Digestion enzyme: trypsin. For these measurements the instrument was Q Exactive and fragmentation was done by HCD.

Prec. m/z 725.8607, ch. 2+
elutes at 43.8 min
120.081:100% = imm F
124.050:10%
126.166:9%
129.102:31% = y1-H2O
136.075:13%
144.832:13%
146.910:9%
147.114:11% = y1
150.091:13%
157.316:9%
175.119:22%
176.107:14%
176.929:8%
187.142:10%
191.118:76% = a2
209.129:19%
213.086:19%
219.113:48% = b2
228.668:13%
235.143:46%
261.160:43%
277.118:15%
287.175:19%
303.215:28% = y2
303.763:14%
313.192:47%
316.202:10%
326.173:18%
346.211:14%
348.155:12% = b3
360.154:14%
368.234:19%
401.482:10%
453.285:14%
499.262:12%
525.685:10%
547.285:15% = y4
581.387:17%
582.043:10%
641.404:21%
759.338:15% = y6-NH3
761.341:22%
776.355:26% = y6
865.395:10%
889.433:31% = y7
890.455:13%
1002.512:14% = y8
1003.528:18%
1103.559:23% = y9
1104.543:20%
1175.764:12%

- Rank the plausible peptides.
  AFETLLNDEDRK
Assignment confidence: 99%
Also possible: nothing close

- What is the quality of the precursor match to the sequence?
  The theoretical m/z is 725.8623, which gives an error of -2.2 ppm.

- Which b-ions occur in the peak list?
  b2 and b3.

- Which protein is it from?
  GH15296p (Scp1, Q8MSI2), residues 145 to 156.